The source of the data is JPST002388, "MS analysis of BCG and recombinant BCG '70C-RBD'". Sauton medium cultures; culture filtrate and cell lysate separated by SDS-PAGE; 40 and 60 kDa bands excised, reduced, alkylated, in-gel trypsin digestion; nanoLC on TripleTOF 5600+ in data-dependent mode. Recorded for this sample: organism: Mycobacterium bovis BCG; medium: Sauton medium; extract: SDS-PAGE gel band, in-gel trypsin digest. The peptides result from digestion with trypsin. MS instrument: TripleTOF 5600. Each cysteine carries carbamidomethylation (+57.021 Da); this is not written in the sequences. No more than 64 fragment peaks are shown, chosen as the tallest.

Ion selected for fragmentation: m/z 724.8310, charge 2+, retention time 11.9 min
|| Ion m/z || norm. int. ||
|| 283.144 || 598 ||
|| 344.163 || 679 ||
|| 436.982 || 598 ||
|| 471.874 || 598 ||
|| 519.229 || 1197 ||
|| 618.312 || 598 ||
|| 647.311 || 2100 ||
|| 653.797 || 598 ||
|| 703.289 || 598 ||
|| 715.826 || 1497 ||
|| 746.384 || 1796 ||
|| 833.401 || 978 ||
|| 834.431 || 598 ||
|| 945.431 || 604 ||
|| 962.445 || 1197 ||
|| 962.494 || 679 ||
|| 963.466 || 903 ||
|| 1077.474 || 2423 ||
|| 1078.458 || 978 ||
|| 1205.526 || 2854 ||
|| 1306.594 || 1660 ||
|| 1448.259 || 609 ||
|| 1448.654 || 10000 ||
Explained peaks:
b4-H2O: 283.144
y3-NH3: 344.163
y6: 647.311
y13++: 653.797
b8: 703.289
prec-H2O++: 715.826
y7: 746.384
y8: 833.401
y9-NH3: 945.431
y9: 962.445
y10: 1077.474
y12: 1205.526
y13: 1306.594
prec: 1448.654
Candidate: AATGADESVQTGEGR (near certain, 99%)
Mods: none | Formula: C56H93N19O26 | Calculated monoisotopic mass: 1447.6539 Da | Precursor mass error: -4.5 ppm | Intensity explained: 80% | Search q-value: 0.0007 | Observed mass: 1447.647 Da